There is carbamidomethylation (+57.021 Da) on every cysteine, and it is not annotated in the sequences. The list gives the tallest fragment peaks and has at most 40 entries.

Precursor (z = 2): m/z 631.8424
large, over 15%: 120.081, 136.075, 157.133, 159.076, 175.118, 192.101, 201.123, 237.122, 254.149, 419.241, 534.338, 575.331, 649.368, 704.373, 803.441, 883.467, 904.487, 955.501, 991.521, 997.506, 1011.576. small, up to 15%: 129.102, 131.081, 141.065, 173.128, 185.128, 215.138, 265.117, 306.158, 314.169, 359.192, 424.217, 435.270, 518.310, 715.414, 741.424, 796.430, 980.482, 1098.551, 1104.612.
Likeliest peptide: GTLSTVEGVLMR
Confidence: 99%
Share of listed intensity explained: 59%; Cleavages seen: 10 of 11
Labelled peaks: {"131.081": "a2", "141.065": "b2-H2O", "159.076": "b2", "173.128": "internal LS-CO", "175.118": "y1", "201.123": "internal LS", "215.138": "internal TL", "254.149": "b3-H2O", "306.158": "y2", "359.192": "b4", "419.241": "y3", "518.310": "y4", "575.331": "y5", "704.373": "y6", "803.441": "y7", "904.487": "y8", "991.521": "y9", "1104.612": "y10"}
Likely co-fragmented peptide: YTNSFDVFIR, charge 2, m/z 631.32; its peaks: b2 265.117, y3 435.270, y4 534.338, y5 649.368, y6 796.430, y7 883.467, y8 997.506, y9 1098.551

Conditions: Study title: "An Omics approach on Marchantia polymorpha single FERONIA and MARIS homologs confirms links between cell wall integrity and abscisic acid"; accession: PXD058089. The sample was taken from Marchantia polymorpha. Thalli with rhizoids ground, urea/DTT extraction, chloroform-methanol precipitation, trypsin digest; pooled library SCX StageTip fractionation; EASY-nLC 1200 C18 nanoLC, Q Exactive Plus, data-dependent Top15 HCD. The sample: run type: fraction series; material: thallus with rhizoids; pooled conditions: Tak-1, Tak-2, Mpfer-1, Mpmri-1; extract: strong cation exchange fractionation; fraction: SCX fraction 7. Proteins were proteolysed with trypsin. MS instrument: Q Exactive Plus | fragmentation: HCD.